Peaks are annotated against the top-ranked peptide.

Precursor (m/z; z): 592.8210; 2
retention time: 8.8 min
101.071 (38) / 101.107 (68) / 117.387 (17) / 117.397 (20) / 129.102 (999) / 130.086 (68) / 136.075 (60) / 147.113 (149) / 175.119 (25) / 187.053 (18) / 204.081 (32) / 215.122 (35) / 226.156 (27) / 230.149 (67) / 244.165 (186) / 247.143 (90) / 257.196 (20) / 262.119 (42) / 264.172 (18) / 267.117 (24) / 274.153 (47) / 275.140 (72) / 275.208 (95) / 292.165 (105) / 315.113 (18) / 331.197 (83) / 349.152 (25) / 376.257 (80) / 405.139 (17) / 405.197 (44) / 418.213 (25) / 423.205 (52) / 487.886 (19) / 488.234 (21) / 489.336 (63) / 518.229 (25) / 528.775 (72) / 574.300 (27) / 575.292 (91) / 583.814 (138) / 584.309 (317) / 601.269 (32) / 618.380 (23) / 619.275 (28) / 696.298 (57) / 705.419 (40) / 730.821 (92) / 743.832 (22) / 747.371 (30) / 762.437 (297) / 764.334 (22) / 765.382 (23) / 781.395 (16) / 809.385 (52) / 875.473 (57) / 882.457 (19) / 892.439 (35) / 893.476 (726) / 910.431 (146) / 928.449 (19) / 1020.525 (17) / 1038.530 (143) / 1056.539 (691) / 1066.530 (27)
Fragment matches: 147.113 is y1 +K, 275.208 is y2 +K, 376.257 is y3 +T, 489.336 is y4 +L, 618.380 is y5 +E, 705.419 is y6 +S, 762.437 is y7 +G, 893.476 is y8 +M, 1056.539 is y9 +Y, 528.775 is y9 2+, 292.165 is b2 +KY, 423.205 is b3 +M, 696.298 is b6 +GSE, 809.385 is b7 +L, 405.197 is b7 2+, 910.431 is b8 +T, 1038.530 is b9 +K, 129.102 is y1-H2O, 130.086 is y1-NH3, 257.196 is y2-H2O, 875.473 is y8-H2O, 274.153 is b2-H2O, 275.140 is b2-NH3, 1020.525 is b9-H2O, 101.107 is a1, 264.172 is a2, 781.395 is a7, 583.814 is p-H2O 2+, 584.309 is p-NH3 2+, 230.149 is internal TK, 136.075 is Imm-Y
Candidate sequences: {"KYMGSELTKK": "99%"}
Modifications: none
Formula: C52H89N13O16S
Calculated mass: 1183.6271 Da
Mass error: +0.3 ppm
Cleavages seen: 9 of 9
Protein's organism: Akkermansia muciniphila
Order not fixed by the main ion series: none

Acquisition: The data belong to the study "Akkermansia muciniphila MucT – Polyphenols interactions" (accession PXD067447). Sample origin: Akkermansia muciniphila ATCC BAA-835. Experimental condition: strain: MucT (ATCC BAA-835); material: cells; medium: basal medium; treatment: vehicle control; time: 21 h. Proteins were subjected to digestion with trypsin. The mass spectrometer used was Orbitrap Exploris 480, with HCD as the fragmentation method.